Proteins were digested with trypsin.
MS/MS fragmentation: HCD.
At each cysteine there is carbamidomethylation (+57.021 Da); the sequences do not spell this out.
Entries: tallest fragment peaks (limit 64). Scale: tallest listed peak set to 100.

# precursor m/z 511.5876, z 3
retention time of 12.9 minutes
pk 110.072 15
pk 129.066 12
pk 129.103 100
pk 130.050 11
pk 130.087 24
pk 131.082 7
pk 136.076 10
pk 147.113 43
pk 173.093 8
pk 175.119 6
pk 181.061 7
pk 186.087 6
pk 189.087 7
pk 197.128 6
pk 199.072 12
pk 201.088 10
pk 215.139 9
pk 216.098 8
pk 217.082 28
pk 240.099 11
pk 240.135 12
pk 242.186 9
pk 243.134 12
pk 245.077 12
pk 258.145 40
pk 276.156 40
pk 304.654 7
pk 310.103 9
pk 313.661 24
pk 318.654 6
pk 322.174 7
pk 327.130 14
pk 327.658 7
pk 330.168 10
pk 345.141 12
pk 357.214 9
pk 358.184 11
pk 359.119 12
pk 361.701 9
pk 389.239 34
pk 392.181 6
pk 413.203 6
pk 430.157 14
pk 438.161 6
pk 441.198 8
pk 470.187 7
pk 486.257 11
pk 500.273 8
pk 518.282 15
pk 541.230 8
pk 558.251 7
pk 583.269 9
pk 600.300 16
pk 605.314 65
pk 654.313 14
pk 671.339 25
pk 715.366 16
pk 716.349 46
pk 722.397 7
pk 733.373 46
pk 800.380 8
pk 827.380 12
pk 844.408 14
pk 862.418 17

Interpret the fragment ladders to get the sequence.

The uncharged mass of the precursor at m/z 511.5876 (3+) is 1531.741 Da.

In the y series, reading runs from the C-terminus and begins at water plus a proton (19.018):
y1 147.113: +128.095 = K
y2 276.156: +129.043 = E
y3 389.239: +113.083 = L/I
y4 518.282: +129.043 = E
y5 605.314: +87.032 = S
y6 733.373: +128.059 = Q
y7 862.418: +129.045 = E
Going from the last y ion to the whole peptide (MH+): 670.33 = an unread stretch

b series (read from the N-terminus; start 1.007, a proton):
b2 242.186: +241.179 = a gap that could be K + L/I
b3 357.214: +115.028 = D
b4 486.257: +129.043 = E
b5 600.300: +114.043 = N
b6 671.339: +71.039 = A
b7 800.380: +129.041 = E

So far the sequence reads [gap 241.179]DENAEQSELEK, with masses in place of the unread parts. Each L may be isoleucine.

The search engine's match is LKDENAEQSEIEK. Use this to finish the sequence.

LK weighs 241.179, for the gap of 241.179.
Its calculated mass is 1531.737 Da, and the precursor gives 1531.741.

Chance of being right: 0.99
Fragment assignments:
129.103,y1-H2O
130.087,y1-NH3
147.113,y1
173.093,AE-CO internal
186.087,NA internal
189.087,SE-CO internal
199.072,SE-H2O internal
201.088,AE internal
215.139,EI-CO internal
216.098,QS internal
217.082,SE internal
242.186,b2
243.134,EI internal
245.077,DE internal
258.145,y2-H2O
276.156,y2
327.130,EQS-H2O internal
327.658,b6-NH3 2+
330.168,SEI internal
345.141,EQS internal
357.214,b3
358.184,y6-H2O 2+
359.119,DEN internal
389.239,y3
392.181,b7-NH3 2+
430.157,DENA internal
486.257,b4
500.273,y4-H2O
518.282,y4
583.269,b5-NH3
600.300,b5
605.314,y5
654.313,b6-NH3
671.339,b6
715.366,y6-H2O
716.349,y6-NH3
733.373,y6
800.380,b7
844.408,y7-H2O
862.418,y7